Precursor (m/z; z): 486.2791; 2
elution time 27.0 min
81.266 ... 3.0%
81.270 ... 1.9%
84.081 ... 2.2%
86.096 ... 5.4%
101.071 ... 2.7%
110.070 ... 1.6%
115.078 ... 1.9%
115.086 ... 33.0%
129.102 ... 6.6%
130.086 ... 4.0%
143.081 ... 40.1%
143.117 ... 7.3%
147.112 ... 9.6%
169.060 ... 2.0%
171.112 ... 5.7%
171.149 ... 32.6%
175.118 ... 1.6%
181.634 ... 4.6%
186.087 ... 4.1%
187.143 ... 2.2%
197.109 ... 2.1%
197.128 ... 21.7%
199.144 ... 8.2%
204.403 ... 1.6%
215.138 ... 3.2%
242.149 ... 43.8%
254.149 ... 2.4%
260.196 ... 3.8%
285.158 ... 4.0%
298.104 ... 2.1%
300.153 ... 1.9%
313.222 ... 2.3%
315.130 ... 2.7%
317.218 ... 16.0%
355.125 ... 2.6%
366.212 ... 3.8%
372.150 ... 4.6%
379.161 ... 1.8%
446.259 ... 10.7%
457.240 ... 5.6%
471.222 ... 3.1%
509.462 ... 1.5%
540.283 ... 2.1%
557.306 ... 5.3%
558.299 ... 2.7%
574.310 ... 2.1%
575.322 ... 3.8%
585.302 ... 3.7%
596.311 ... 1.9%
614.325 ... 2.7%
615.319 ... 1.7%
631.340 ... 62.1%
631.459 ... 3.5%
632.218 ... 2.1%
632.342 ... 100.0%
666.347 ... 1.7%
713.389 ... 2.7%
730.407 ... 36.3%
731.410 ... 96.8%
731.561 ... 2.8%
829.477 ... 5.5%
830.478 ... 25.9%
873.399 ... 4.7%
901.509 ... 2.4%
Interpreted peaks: 147.112 is y1 | 260.196 is y2 | 317.218 is y3 | 446.259 is y4 | 631.340 is y6 | 730.407 is y7 | 829.477 is y8 | 143.081 is b2 | 242.149 is b3 | 129.102 is y1-H2O | 130.086 is y1-NH3 | 115.086 is a2 | 143.117 is internal AV-CO | 171.112 is internal AV | 171.149 is internal VV-CO | 186.087 is internal GQ | 199.144 is internal VV | 300.153 is internal EGI | 315.130 is internal GQE | 372.150 is internal GQEG | 84.081 is imm. K-NH3 | 86.096 is imm. L/I | 101.071 is imm. Q
Assignment: AAVVGQEGIK, confident, 99%
Theoretical neutral mass: 970.5447 Da | Share of listed intensity explained: 50% | Measured neutral mass: 970.544 Da | Order not shown by the fragments: G5-Q6

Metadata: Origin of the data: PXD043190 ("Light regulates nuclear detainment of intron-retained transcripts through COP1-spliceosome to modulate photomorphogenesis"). Sample from Arabidopsis thaliana. Sample conditions: genotype: DCS2 overexpression (YFP tag); treatment: immunoprecipitation bait DCS2 (YFP tag). Digestion was done with trypsin. The measurements used Orbitrap Fusion as the mass spectrometer and HCD for fragmentation.